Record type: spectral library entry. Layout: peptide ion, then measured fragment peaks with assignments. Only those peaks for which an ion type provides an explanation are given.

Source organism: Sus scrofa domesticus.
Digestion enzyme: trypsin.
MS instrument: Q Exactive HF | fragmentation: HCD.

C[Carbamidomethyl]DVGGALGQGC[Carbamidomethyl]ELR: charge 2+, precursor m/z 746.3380
"133.043","31" "a(1)"
"175.119","20" "y(1)"
"186.088","7" "internal-GQ"
"214.119","4" "internal-VGG"
"248.070","13" "a(2)"
"258.054","6" "b(2)-18"
"271.176","4" "y(2)-17"
"276.065","100" "b(2)"
"285.156","6" "internal-VGGA"
"288.203","18" "y(2)"
"299.172","7" "internal-LGQ"
"347.138","17" "a(3)"
"375.134","36" "b(3)"
"532.216","6" "a(6)"
"542.200","5" "b(6)-18"
"560.214","6" "b(6)"
"577.275","5" "y(4)"
"634.298","30" "y(5)"
"673.299","4" "b(7)"
"762.359","10" "y(6)"
"802.353","6" "y(7)-17"
"819.378","83" "y(7)"
"932.462","46" "y(8)"
"1003.496","21" "y(9)"
"1060.523","34" "y(10)"
"1100.508","5" "y(11)-17"
"1117.542","97" "y(11)"
"1216.613","21" "y(12)"
Conf.: very strong